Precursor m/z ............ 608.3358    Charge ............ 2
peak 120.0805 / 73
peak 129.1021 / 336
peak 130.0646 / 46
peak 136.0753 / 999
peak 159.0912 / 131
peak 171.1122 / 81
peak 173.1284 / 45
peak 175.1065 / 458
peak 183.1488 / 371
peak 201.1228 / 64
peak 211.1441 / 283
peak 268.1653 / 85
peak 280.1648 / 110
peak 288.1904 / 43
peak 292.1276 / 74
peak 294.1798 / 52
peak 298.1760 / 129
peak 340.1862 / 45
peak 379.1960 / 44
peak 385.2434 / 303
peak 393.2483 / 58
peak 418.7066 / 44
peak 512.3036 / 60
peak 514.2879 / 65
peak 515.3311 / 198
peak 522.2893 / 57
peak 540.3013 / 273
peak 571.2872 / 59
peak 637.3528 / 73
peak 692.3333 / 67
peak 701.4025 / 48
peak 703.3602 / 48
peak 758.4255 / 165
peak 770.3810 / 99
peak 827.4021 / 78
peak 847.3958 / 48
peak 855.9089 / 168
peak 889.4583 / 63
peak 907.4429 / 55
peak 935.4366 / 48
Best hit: GAYPLSIEPIGV
Confidence: 0.85
Modifications: none
Precursor error: +1.9 ppm
Share of listed intensity explained: 49%
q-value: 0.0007
Protein match: Ceruloplasmin (CP, P00450)
Organism: Homo sapiens
Observed mass: 1214.657 Da
Explained peaks: 175.1065: y_2 +GV | 288.1904: y_3 +I | 385.2434: y_4 +P | 514.2879: y_5 +E | 292.1276: b_3 +GAY | 571.2872: b_6-H2O | 268.1653: internal-PIG | 280.1648: internal-PLS-H2O | 298.1760: internal-PLS | 340.1862: internal-IEP | 540.3013: internal-PLSIE | 637.3528: internal-PLSIEP | 136.0753: immonium Y

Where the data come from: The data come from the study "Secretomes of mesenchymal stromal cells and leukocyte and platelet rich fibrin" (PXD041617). Sample source (organism): Homo sapiens. The sample: material: L-PRF conditioned medium; extract: conditioned medium, 3 kDa ultrafiltration. Cleavage enzyme: trypsin. Mass spectrometer LTQ Orbitrap Elite, fragmentation HCD.